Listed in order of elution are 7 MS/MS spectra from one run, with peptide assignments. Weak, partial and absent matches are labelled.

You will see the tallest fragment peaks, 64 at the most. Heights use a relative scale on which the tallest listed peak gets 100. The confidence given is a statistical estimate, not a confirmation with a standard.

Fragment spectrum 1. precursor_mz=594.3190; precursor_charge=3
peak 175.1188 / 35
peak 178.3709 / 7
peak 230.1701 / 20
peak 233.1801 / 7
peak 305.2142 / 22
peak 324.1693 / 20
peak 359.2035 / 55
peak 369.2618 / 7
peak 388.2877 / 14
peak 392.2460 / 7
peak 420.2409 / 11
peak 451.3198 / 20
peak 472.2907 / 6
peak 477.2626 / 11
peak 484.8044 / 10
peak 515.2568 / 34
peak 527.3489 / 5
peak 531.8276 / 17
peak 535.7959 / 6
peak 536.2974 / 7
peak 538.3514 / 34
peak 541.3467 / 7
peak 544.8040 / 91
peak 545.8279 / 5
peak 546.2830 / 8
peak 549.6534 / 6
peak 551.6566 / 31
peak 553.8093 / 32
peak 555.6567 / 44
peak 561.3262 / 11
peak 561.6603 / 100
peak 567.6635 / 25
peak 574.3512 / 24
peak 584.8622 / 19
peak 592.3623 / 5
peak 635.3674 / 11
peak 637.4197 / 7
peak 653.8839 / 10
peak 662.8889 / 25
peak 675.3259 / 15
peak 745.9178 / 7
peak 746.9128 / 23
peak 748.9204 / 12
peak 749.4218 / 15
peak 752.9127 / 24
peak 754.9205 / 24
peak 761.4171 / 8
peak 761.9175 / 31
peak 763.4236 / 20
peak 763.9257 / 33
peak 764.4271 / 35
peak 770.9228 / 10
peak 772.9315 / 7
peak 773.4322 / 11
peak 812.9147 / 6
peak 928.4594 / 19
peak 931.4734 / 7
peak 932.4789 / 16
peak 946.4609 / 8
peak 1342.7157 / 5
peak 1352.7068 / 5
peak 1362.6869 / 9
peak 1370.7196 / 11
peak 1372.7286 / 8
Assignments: 175.1188 y1 +R, 359.2035 y3 +PS, 369.2618 b1(2+) +(tmtpro)-K(tmtpro), 484.8044 b4(2+) +SGS, 541.3467 b5(2+) +I, 584.8622 b6(2+) +S, 515.2568 y5-H3PO4, 946.4609 y10-H3PO4, 662.8889 b8-H3PO4(2+), 561.6603 prec-H3PO4(3+), 305.2142 tag ion
Possible peptides:
- (tmtpro)-K(tmtpro)SGSISSS(ph)PSR 0.90
- (tmtpro)-K(tmtpro)SGSISS(ph)SPSR 0.10
The site of the modification is ambiguous.
Measured neutral mass: 1779.935 Da

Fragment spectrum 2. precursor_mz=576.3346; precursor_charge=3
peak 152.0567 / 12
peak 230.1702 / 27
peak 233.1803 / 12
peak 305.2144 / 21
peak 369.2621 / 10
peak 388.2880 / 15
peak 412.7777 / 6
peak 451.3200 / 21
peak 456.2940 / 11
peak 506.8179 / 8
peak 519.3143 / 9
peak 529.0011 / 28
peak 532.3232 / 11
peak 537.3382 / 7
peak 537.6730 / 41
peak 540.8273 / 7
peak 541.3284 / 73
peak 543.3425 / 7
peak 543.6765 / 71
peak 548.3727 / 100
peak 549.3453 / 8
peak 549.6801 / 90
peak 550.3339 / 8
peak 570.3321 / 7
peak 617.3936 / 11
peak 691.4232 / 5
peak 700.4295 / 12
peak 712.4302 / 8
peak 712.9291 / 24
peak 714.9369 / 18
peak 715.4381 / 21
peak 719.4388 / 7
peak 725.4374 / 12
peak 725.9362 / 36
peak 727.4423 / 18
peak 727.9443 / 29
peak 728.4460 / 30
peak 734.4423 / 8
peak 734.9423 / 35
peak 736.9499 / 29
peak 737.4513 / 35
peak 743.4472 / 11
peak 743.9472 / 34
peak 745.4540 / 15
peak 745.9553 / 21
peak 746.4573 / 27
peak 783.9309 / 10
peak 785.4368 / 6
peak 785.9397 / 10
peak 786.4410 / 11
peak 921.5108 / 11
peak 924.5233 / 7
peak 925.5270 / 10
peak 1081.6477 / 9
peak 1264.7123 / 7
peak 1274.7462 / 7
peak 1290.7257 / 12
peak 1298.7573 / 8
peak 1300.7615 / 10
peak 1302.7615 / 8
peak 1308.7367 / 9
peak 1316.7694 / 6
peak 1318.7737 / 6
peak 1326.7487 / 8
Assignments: 451.3200 y1 +K(tmtpro), 548.3727 y2 +P, 369.2621 b1(2+) +(tmtpro)-K(tmtpro), 412.7777 b2(2+) +S, 456.2940 b3(2+) +S, 506.8179 b4(2+) +T, 617.3936 y3-H3PO4, 1081.6477 b5-H3PO4, 541.3284 b5-H3PO4(2+), 543.6765 prec-H3PO4(3+), 570.3321 prec-H2O(3+), 305.2144 tag ion
Possible peptides:
- (tmtpro)-K(tmtpro)SSTS(ph)PK(tmtpro) 0.99
Measured neutral mass: 1725.982 Da

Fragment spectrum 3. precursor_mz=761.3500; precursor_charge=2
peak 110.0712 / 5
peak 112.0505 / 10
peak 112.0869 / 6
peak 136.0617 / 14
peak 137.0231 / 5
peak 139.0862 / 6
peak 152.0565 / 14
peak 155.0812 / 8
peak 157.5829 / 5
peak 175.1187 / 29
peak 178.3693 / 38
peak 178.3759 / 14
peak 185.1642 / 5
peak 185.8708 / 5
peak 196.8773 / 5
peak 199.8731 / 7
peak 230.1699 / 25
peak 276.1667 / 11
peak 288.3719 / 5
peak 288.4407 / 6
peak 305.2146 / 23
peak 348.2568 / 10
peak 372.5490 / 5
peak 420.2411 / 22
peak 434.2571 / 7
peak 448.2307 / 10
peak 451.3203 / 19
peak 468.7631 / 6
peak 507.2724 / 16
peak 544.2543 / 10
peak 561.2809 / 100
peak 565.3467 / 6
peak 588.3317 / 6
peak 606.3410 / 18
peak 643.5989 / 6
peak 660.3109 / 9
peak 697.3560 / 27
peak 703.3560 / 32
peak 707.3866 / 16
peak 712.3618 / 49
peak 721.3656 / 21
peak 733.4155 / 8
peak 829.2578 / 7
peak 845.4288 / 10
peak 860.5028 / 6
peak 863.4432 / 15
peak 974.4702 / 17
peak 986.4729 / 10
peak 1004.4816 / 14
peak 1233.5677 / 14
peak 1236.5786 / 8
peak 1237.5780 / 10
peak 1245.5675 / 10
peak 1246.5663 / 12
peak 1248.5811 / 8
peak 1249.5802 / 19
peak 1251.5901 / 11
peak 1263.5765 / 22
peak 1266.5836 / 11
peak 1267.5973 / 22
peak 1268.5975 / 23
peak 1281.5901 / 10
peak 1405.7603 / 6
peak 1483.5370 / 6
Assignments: 175.1187 y1 +R, 276.1667 y2 +T, 561.2809 y5 +PGM, 420.2411 b1 +(tmtpro)-D, 507.2724 b2 +S, 606.3410 b3 +V, 707.3866 b4 +T, 544.2543 y5-NH3, 1004.4816 y10-H3PO4, 588.3317 b3-H2O, 863.4432 b6-H3PO4, 712.3618 prec-H3PO4(2+), 112.0869 imm R-NH3, 305.2146 tag ion
Possible peptides:
- (tmtpro)-DSVTSS(ph)PGMTR 0.90
- (tmtpro)-DSVTS(ph)SPGMTR 0.10
The site of the modification is ambiguous.
Measured neutral mass: 1520.685 Da

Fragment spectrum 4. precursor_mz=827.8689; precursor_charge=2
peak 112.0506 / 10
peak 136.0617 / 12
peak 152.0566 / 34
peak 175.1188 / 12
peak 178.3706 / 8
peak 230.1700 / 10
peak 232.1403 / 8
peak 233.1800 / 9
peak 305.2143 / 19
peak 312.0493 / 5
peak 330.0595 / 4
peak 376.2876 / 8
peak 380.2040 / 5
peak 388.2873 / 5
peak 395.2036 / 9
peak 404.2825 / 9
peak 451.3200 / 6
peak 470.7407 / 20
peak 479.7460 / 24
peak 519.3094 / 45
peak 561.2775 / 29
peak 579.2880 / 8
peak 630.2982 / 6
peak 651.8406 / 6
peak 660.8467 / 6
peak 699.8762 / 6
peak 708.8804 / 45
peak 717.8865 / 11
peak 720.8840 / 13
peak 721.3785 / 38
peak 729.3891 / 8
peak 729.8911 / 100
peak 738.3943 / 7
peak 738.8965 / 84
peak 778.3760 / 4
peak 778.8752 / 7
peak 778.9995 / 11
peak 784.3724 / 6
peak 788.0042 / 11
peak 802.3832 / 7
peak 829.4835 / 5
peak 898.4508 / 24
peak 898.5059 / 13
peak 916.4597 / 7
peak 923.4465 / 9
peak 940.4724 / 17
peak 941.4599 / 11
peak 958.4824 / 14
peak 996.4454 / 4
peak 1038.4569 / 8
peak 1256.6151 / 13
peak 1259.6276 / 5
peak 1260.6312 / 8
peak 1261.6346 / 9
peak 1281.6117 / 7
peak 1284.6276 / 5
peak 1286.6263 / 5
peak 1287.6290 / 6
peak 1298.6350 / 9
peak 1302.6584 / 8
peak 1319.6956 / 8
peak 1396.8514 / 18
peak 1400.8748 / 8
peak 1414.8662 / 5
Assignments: 175.1188 y1 +R, 232.1403 y2 +G, 395.2036 y3 +Y, 404.2825 b1 +(tmtpro)-V, 519.3094 b2 +D, 829.4835 b5 +GPR, 561.2775 y5-H3PO4, 1038.4569 y9-H3PO4, 898.5059 b6-H3PO4, 376.2876 a1, 778.8752 prec-H3PO4(2+), 305.2143 tag ion
Possible peptides:
- (tmtpro)-VDGPRS(ph)PS(ph)YGR 0.99
Measured neutral mass: 1653.723 Da

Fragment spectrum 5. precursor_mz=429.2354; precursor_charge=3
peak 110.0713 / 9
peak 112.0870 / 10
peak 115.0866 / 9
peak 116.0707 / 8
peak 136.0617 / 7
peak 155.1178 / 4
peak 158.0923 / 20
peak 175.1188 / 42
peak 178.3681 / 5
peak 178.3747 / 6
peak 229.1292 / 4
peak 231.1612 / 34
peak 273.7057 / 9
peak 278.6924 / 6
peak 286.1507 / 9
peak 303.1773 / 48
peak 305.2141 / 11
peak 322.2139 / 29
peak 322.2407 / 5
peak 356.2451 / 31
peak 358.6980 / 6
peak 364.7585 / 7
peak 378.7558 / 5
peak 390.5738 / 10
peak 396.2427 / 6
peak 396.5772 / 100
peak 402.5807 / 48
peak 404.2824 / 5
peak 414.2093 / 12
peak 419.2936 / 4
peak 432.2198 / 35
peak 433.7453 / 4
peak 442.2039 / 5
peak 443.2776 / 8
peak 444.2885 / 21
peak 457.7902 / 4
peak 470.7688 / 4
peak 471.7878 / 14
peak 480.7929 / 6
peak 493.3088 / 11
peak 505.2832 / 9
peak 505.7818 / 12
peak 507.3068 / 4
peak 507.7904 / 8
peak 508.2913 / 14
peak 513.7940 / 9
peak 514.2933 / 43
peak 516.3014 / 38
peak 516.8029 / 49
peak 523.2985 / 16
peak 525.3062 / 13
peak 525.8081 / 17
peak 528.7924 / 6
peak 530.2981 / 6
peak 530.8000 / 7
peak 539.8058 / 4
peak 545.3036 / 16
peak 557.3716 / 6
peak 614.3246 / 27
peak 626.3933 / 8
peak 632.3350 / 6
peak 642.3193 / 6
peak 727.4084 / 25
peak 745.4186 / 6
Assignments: 175.1188 y1 +R, 303.1773 y3 +GA, 432.2198 y4 +E, 545.3036 y5 +L, 231.1612 b1(2+) +(tmtpro)-R, 158.0923 y1-NH3, 229.1292 y2-NH3, 286.1507 y3-NH3, 414.2093 y4-H2O, 614.3246 y6-H3PO4, 727.4084 y7-H3PO4, 557.3716 b2-NH3, 322.2139 b3-H3PO4(2+), 378.7558 b4-H3PO4(2+), 443.2776 b5-H3PO4(2+), 471.7878 b6-H3PO4(2+), 507.3068 b7-H3PO4(2+), 396.5772 prec-H3PO4(3+), 112.0870 imm R-NH3, 305.2141 tag ion
Possible peptides:
- (tmtpro)-RLS(ph)LEGAR 0.99
Measured neutral mass: 1284.684 Da

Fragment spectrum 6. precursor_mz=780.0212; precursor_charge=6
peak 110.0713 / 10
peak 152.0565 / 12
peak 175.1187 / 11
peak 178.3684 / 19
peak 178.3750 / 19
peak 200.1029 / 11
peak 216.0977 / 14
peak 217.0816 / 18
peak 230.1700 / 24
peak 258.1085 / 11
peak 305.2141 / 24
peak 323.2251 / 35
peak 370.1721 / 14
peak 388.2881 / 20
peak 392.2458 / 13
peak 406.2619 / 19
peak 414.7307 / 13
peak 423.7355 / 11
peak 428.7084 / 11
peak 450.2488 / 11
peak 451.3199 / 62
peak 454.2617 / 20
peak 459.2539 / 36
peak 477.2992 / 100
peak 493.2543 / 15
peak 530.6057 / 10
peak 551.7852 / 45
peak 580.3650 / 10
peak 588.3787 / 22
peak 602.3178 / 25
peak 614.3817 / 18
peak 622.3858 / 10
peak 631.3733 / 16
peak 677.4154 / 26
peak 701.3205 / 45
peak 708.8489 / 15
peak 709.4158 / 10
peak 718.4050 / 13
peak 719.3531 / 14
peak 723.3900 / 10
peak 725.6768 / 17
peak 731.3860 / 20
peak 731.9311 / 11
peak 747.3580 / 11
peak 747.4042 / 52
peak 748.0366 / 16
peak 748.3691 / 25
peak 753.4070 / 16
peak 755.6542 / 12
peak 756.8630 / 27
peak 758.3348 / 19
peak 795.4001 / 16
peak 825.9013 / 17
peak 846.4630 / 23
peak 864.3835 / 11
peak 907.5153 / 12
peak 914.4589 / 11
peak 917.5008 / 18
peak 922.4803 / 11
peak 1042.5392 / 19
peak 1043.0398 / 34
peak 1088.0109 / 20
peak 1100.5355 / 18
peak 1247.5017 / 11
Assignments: 451.3199 y1 +K(tmtpro), 588.3787 y2 +H, 551.7852 y6(2+), 406.2619 b1 +(tmtpro)-T, 477.2992 b2 +A, 631.3733 b4 +PG, 718.4050 b5 +S, 846.4630 b6 +Q, 917.5008 b7 +A, 414.7307 y4-NH3(2+), 708.8489 y10-H3PO4(2+), 825.9013 y12-H3PO4(2+), 200.1029 int(AAG), 216.0977 int(AGS), 258.1085 int(GEA), 370.1721 int(PGSQ), 110.0713 imm H, 305.2141 tag ion
Possible peptides:
- (tmtpro)-TAPGSQASQAQLGEAAGSASETPAGTES(ph)PHSSAS(ph)PC(cam)QEHK(tmtpro) 0.15
- (tmtpro)-TAPGSQASQAQLGEAAGSASETPAGTES(ph)PHSS(ph)ASPC(cam)QEHK(tmtpro) 0.10
- (tmtpro)-TAPGSQASQAQLGEAAGSASET(ph)PAGTESPHSSAS(ph)PC(cam)QEHK(tmtpro) 0.10
- (tmtpro)-TAPGSQASQAQLGEAAGSASETPAGTES(ph)PHS(ph)SASPC(cam)QEHK(tmtpro) 0.05
- anything else 0.60
The site of the modification is ambiguous.
Measured neutral mass: 4674.084 Da

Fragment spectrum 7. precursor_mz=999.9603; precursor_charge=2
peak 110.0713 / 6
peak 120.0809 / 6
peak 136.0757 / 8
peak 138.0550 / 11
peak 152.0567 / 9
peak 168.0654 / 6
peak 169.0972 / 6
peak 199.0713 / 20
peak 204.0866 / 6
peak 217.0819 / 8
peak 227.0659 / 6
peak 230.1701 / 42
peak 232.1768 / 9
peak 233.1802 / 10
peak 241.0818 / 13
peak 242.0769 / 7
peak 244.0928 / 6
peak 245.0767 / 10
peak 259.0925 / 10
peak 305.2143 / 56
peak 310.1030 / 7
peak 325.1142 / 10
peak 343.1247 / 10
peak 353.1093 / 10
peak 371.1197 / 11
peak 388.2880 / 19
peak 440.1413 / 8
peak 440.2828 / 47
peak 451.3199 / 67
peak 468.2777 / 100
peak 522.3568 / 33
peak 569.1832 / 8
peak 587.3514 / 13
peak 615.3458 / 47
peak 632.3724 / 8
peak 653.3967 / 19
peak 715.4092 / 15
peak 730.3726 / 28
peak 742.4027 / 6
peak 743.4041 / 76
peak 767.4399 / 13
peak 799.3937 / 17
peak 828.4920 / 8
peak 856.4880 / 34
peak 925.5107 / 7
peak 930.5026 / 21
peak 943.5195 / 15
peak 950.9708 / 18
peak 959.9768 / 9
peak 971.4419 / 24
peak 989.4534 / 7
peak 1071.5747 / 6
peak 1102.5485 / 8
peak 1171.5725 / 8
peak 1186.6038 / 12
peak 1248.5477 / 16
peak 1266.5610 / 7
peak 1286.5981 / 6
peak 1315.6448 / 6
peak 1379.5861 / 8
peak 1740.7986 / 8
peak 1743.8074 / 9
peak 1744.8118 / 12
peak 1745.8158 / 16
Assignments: 451.3199 y1 +K(tmtpro), 522.3568 y2 +A, 653.3967 y3 +M, 767.4399 y4 +N, 930.5026 y5 +Y, 1102.5485 y7 +GD, 468.2777 b1 +(tmtpro)-Y, 615.3458 b2 +F, 730.3726 b3 +D, 1171.5725 y8-H3PO4, 1286.5981 y9-H3PO4, 799.3937 b4-H3PO4, 971.4419 b6-H3PO4, 1248.5477 b8-H3PO4, 1379.5861 b9-H3PO4, 440.2828 a1, 587.3514 a2, 950.9708 prec-H3PO4(2+), 120.0809 imm F, 136.0757 imm Y, 305.2143 tag ion
Possible peptides:
- (tmtpro)-YFDS(ph)GDYNMAK(tmtpro) 0.99
Measured neutral mass: 1997.906 Da

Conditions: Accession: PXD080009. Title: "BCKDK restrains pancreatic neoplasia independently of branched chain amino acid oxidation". The sample derives from Mus musculus. Sample conditions: material: pancreas tissue; extract: phosphopeptide enrichment (Fe-NTA). The proteins underwent trypsin digestion. Which instrument and fragmentation? Orbitrap Fusion Lumos and HCD.